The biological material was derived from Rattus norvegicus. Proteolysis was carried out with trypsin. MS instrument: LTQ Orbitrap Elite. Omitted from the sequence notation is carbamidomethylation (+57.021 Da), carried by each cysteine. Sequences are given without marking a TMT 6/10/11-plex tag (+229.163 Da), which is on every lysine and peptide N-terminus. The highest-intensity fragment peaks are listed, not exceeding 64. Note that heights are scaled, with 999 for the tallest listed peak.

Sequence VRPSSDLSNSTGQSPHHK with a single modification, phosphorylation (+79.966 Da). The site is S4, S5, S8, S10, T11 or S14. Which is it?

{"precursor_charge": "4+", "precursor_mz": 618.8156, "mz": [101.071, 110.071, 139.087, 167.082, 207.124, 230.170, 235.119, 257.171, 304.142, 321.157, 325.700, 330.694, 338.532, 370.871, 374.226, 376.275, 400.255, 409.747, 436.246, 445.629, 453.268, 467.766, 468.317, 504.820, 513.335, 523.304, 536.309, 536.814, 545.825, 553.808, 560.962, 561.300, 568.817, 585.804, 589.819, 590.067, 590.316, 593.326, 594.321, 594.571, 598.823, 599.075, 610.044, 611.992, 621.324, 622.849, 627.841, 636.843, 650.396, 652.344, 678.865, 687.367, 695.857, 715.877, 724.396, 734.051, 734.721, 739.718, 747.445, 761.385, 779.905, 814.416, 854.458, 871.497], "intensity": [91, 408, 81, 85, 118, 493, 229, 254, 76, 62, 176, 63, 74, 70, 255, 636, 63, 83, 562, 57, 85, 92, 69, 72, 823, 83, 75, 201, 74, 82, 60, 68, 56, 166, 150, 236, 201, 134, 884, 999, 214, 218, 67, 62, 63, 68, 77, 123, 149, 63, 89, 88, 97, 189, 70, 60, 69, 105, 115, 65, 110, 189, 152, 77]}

Ion evidence (b11++ at 687.367, b12++ at 715.877 and b13++ at 779.905) fits S14, not T11. Modification at S14 explains b10++ at 636.843, b12++ at 715.877 and b13++ at 779.905; modification at S10 does not. Ion evidence (b9++ at 593.326, b10++ at 636.843 and b12++ at 715.877) fits S14, not S8. The modified residue is S14: VRPSSDLSNSTGQS(ph)PHHK.

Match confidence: 99%
Fragment annotation: y1 +K (376.275), y2 +H (513.335), y2++ (257.171), y3 +H (650.396), y3++ (325.700), y4 +P (747.445), y4++ (374.226), b6++ (436.246), b8++ +LS (536.309), b9++ +N (593.326), b10++ +S (636.843), b11++ +T (687.367), b12++ +G (715.877), b13++ +Q (779.905), y10-H3PO4++ (652.344), y11-H3PO4++ (695.857), b2-NH3 (468.317), b6-NH3 (854.458), b10-H2O++ (627.841), b14-H3PO4++ (814.416), prec-H3PO4++++ (594.321), internal PH-CO (207.124), internal PH (235.119), imm Q (101.071), imm H (110.071), tag ion (230.170), prec-H3PO4++++ iso1 (594.571)